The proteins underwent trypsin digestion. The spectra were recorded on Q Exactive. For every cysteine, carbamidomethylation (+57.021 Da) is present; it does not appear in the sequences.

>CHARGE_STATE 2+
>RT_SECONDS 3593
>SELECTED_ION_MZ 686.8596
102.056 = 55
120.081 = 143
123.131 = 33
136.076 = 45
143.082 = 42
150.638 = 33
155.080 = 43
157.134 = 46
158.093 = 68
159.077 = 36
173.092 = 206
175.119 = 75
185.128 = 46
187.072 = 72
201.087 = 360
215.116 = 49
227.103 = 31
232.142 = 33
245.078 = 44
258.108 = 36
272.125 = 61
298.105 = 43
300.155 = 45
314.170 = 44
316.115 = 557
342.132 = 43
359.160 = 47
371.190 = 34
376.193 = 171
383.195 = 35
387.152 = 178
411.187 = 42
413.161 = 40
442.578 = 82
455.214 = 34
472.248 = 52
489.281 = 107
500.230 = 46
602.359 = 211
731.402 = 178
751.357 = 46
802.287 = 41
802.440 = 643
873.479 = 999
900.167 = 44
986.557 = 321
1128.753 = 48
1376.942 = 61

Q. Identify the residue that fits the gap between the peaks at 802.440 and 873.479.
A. The gap amounts to 71.039; the matching residue is alanine (A) at residue mass 71.037.

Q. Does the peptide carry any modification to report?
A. Negative.

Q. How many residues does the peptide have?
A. 14 amino acid residues.

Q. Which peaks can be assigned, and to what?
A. 175.119 y1 +R, 232.142 y2 +G, 376.193 y4 +GS, 489.281 y5 +L, 602.359 y6 +L, 731.402 y7 +E, 802.440 y8 +A, 873.479 y9 +A, 986.557 y10 +L, 201.087 b2 +AE, 316.115 b3 +D, 387.152 b4 +A, 500.230 b5 +L, 158.093 y1-NH3, 215.116 y2-NH3, 472.248 y5-NH3, 298.105 b3-H2O, 173.092 a2, 143.082 int(AA), 157.134 int(AL-CO), 159.077 int(DA-CO), 185.128 int(AL), 187.072 int(DA), 245.078 int(ED), 272.125 int(AAE), 300.155 int(DAL), 314.170 int(AEL), 371.190 int(DALA), 102.056 imm. E

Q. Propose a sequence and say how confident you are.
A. AEDALAAELLGSGR (99%)

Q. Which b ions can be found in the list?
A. b2, b3, b4 and b5.

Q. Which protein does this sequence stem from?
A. Uncharacterized protein (HMPREF9195_02007, A0AA87NQ10, Treponema medium), residues 410 to 423.